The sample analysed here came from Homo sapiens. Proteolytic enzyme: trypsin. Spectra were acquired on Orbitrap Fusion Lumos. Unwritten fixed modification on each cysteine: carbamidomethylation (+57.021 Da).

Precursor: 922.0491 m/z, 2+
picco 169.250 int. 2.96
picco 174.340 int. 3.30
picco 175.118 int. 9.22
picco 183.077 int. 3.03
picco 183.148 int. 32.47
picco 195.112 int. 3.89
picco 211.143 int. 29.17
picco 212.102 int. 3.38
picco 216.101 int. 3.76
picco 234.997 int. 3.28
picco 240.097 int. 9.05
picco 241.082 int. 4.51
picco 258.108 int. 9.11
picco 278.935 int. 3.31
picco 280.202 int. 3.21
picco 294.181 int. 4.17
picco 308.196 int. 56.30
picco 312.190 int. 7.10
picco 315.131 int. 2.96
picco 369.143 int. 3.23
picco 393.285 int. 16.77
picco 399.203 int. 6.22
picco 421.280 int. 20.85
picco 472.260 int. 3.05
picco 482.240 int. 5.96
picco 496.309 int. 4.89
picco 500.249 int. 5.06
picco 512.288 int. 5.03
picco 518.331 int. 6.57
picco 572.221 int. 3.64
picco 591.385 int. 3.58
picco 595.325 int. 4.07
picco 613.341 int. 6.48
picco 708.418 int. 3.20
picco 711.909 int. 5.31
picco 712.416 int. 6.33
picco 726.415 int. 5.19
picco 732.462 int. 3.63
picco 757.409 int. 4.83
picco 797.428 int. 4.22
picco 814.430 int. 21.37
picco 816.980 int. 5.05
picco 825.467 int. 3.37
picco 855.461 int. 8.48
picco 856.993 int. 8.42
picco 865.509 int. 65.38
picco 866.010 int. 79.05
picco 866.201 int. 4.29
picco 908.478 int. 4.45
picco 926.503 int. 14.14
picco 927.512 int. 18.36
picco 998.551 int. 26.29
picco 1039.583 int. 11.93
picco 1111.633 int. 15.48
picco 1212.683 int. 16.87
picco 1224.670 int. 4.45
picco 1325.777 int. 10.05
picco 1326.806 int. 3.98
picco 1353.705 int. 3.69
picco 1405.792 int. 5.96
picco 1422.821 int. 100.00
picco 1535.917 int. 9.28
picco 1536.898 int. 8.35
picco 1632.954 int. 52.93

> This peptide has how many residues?
Residue count: 17.

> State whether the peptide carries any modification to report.
No, none.

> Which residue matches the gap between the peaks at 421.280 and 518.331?
Observed 97.051, residue mass 97.053, matched to proline (P).

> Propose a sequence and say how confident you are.
LPPLPLTLALGAFLNHR (0.99)

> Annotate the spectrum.
- 175.118: y1
- 757.409: y6
- 814.430: y7
- 927.512: y8
- 998.551: y9
- 1111.633: y10
- 1212.683: y11
- 1325.777: y12
- 1422.821: y13
- 711.909: y13++
- 1632.954: y15
- 816.980: y15++
- 865.509: y16++
- 211.143: b2
- 308.196: b3
- 421.280: b4
- 518.331: b5
- 732.462: b7
- 1405.792: y13-NH3
- 856.993: y16-NH3++
- 183.148: a2
- 280.202: a3
- 393.285: a4
- 195.112: internal PP
- 294.181: internal PLT-H2O
- 312.190: internal PLT
- 496.309: internal PLTLA
- 712.416: y13++ isotope
- 866.010: y16++ isotope
Probable co-eluting peptide: TPMGLLLEALGQEQEAGS, 2+, precursor 922.46. Ions: b5 500.249, b7 726.415, b8 855.461, b9 926.503, b10 1039.583, b12 1224.670, b13 1353.705